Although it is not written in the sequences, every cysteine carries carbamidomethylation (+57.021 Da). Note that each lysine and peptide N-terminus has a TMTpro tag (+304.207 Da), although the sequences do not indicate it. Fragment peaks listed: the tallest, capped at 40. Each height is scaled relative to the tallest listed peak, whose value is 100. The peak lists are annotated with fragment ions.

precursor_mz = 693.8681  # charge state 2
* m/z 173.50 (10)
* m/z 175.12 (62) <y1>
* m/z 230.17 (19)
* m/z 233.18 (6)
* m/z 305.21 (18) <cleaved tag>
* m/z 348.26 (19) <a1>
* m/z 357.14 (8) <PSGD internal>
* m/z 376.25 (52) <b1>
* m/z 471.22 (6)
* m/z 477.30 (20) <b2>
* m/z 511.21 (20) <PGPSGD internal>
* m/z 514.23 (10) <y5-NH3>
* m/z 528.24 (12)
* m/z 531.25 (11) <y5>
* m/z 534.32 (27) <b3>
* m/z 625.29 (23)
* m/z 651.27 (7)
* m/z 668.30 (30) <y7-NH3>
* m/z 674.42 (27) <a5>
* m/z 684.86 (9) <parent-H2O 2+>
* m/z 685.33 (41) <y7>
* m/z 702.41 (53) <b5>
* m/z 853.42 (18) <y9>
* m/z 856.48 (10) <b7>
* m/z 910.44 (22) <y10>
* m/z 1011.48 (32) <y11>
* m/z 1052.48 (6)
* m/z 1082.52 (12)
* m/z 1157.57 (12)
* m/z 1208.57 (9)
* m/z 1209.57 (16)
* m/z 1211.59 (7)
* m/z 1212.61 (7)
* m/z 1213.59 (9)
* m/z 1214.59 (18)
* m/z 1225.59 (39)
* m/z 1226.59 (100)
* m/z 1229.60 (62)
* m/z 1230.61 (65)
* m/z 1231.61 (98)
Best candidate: ATGPAPGPSGDR
Est. probability: 0.99
Modifications: only the fixed ones; Theoretical neutral mass: 1385.7224 Da; Precursor error: -0.5 ppm; Observed mass: 1385.722 Da; Stretches of unproven order: P4-A5, P6-G7, P8-D11

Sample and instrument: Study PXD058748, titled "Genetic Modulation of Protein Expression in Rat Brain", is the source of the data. Material from Rattus norvegicus was analysed. Sample details: material: whole brain. Digestion protease: trypsin. Acquired on Orbitrap Fusion with HCD.